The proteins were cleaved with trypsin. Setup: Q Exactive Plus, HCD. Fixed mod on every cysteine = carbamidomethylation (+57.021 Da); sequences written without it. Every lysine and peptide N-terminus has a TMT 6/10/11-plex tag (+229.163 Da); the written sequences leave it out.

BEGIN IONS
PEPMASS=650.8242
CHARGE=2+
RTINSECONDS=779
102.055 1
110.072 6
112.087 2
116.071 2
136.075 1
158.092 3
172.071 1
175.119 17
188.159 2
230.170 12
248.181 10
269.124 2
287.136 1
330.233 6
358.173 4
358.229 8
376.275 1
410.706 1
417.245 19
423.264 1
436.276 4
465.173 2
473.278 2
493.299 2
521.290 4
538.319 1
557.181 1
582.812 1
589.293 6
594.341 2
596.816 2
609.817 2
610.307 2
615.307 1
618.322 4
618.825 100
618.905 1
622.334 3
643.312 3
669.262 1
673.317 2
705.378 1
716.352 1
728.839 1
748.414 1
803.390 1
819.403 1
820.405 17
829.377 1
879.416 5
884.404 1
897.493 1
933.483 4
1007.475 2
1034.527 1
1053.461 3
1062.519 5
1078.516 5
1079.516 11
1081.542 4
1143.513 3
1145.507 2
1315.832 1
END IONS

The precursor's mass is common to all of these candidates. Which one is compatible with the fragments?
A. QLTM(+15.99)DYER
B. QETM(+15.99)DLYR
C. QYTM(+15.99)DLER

Best fit: C
For the b and y ions, the match counts are 2 for A, 2 for B and 6 for C.

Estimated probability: 0.98
Ions assigned:
618.825 p-CH4SO 2+
417.245 y3
820.405 b5-CH4SO
175.119 y1
230.170 cleaved tag
358.229 b1
330.233 a1
879.416 y7-CH4SO
933.483 b6-CH4SO
521.290 b2
158.092 y1-NH3
622.334 b3
112.087 imm(R-NH3)
594.341 a3
493.299 a2
102.055 imm(E)
884.404 b5
287.136 y2-NH3
705.378 b4-CH4SO
716.352 y6-CH4SO
136.075 imm(Y)
615.307 y5-CH4SO